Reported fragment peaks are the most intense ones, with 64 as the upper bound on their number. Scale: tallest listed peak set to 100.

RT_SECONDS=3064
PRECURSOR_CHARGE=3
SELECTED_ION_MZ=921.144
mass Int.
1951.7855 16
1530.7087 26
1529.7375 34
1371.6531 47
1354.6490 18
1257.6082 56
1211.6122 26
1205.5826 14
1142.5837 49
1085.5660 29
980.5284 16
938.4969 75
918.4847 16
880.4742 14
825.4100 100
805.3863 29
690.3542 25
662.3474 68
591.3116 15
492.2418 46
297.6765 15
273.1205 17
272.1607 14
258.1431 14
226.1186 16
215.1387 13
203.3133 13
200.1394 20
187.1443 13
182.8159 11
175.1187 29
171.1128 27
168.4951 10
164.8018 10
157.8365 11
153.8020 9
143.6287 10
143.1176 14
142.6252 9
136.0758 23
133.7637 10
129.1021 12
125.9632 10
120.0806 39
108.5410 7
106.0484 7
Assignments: 175.1187 [y1] | 492.2418 [y4] | 591.3116 [y5] | 662.3474 [y6] | 825.4100 [y7] | 938.4969 [y8] | 1085.5660 [y9] | 1142.5837 [y10] | 1257.6082 [y11] | 1371.6531 [y12] | 1529.7375 [y14] | 171.1128 [b2] | 272.1607 [b3] | 273.1205 [y2-NH3] | 143.1176 [a2] | 187.1443 [internal-TI-CO] | 215.1387 [internal-TI] | 120.0806 [imm F] | 136.0758 [imm Y]
Peptide matches:
1) VATINKPFFTLSANN(+0.98)GFLYAVTTDR (very high, 98%)
Modifications: deamidation on N15
Elemental formula: C127H193N31O38
Monoisotopic mass: 2760.4123 Da
Share of listed intensity explained: 64%
Bonds covered: 13 of 24
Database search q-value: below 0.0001
Neutral mass: 2760.410 Da
Order not fixed by the main ion series: V1-A2, I4-L11, S12-A13, T22-D24

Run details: The sample was obtained from Prevotella intermedia ATCC 25611 = DSM 20706. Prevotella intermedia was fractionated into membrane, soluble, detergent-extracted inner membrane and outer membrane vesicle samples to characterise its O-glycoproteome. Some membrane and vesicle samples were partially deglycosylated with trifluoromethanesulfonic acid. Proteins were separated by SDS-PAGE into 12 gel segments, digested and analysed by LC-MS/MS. Sample details: strain: ATCC 25611. The protease used was trypsin. Instrument of acquisition: Orbitrap Fusion Lumos.